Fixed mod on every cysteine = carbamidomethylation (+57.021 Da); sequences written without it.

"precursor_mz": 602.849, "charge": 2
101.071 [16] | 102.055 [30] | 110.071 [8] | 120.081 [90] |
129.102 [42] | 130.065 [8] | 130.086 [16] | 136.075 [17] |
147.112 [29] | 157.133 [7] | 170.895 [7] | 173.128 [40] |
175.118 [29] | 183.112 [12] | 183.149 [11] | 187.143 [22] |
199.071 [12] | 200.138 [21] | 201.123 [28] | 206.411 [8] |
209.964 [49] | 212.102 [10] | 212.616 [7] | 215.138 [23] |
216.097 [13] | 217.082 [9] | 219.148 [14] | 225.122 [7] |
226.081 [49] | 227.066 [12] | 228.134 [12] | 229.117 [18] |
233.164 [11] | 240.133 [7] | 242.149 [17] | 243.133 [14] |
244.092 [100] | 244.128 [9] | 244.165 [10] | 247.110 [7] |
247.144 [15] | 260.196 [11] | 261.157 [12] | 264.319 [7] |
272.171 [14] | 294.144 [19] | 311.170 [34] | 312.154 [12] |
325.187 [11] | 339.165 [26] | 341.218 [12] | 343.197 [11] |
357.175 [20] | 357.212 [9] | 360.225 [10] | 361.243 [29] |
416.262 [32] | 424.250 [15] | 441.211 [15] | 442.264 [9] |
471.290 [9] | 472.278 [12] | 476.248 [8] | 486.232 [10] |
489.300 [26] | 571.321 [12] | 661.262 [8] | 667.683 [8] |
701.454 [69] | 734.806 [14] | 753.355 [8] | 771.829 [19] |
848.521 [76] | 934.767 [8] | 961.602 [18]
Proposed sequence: ENIFVIQTLK [99%]
Matched intensity: 61%
Bonds covered: 7 of 9
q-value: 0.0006
Protein: Epsin-2-like (LOC116299297, A0A6P8ICZ3)
Measured neutral mass: 1203.683 Da
Order taken from the database: E1-N2, V5-I6
Fragment annotation:
m/z 147.112: y1
m/z 260.196: y2
m/z 361.243: y3
m/z 489.300: y4
m/z 701.454: y6
m/z 848.521: y7
m/z 961.602: y8
m/z 244.092: b2
m/z 357.175: b3
m/z 129.102: y1-18
m/z 130.086: y1-17
m/z 471.290: y4-18
m/z 472.278: y4-17
m/z 226.081: b2-18
m/z 227.066: b2-17
m/z 339.165: b3-18
m/z 486.232: b4-18
m/z 102.055: a1
m/z 216.097: a2
m/z 187.143: int TL-28
m/z 200.138: int NI-28
m/z 215.138: int TL
m/z 219.148: int FV-28
m/z 228.134: int NI
m/z 233.164: int IF-28
m/z 242.149: int IQ
m/z 247.144: int FV
m/z 261.157: int IF
m/z 325.187: int IQT-18
m/z 341.218: int VIQ
m/z 343.197: int IQT
m/z 360.225: int IFV
m/z 442.264: int VIQT
m/z 101.071: imm. Q
m/z 120.081: imm. F

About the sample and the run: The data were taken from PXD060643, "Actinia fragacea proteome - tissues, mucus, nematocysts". The origin of the sample is Actinia fragacea. Experimental condition: extract: SDT buffer protein extract, trypsin digest. For digestion, trypsin was used. Run on Q Exactive HF.